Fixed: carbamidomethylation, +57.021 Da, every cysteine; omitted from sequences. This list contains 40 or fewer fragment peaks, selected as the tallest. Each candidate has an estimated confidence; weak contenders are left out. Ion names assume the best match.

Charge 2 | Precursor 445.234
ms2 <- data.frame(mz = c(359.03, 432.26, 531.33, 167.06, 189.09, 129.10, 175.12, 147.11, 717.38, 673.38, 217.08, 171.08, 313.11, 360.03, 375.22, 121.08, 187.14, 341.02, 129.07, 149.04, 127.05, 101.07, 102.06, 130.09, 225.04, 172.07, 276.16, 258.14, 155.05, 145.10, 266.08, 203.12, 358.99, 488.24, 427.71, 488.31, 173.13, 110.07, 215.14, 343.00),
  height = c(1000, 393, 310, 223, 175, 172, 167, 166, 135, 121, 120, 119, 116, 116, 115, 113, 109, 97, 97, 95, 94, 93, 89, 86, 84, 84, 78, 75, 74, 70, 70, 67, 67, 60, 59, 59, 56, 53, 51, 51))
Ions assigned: imm E at 102.06, y1-H2O at 129.10, y1-NH3 at 130.09, y1 at 147.11, a2 at 189.09, b2 at 217.08, y2-H2O at 258.14, y2 at 276.16, b3-H2O at 313.11, y3 at 375.22, y4 at 488.31, y6 at 673.38
What it could be:
1. TDNALVEK (99%)
Modifications: none; Theoretical neutral mass: 888.4553 Da; Bonds covered: 5 of 7; Protein match: transketolase (LOC112287251, A0A2K1JYG0); Position in protein: 82-89; Protein's organism: Physcomitrium patens; Observed mass: 888.453 Da

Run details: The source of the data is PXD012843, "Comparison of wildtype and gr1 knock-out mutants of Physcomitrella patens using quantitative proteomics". Organism of origin: Physcomitrium patens. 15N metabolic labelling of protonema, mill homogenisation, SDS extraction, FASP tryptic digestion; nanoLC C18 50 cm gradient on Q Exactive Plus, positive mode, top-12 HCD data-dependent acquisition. The sample: material: protonema; treatment: low light; mixed genotypes: wild type background (plastid roGFP2 sensor line) and gr1 knockout. Digestion was done with trypsin. Tandem mass spectra were obtained by HCD.